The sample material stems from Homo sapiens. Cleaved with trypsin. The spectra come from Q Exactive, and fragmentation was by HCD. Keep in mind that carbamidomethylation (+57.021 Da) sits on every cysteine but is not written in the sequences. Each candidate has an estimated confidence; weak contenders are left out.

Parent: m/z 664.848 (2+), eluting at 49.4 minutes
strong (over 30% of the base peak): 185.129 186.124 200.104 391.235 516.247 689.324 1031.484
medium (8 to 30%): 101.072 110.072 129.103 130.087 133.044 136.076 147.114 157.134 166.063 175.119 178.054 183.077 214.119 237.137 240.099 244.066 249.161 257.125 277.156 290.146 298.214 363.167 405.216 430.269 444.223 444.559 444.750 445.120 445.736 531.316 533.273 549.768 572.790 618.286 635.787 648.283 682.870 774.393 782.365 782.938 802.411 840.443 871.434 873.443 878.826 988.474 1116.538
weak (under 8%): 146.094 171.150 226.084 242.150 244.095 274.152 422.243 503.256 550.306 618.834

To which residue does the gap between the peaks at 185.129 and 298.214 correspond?
Spacing 113.085 -> leucine or isoleucine (L/I), residue mass 113.084.

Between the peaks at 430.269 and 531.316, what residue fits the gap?
Difference 101.047, in line with threonine (T) (residue mass 101.048).

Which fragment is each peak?
147.11 -> y1, 430.27 -> y4, 531.32 -> y5, 1031.48 -> y9, 516.25 -> y9++, 572.79 -> y10++, 185.13 -> b2, 298.21 -> b3, 129.10 -> y1-H2O, 130.09 -> y1-NH3, 157.13 -> a2, 101.07 -> imm. Q, 133.04 -> imm. C(cam)

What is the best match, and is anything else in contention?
{"AILPCQDTPSVK": 0.99}
Probably co-isolated: NVQDAIADAEQR/2 at m/z 665.32, with 175.12 -> y1, 214.12 -> b2, 503.26 -> y4, 618.29 -> y5, 689.32 -> y6, 802.41 -> y7, 873.44 -> y8, 988.47 -> y9, 1116.54 -> y10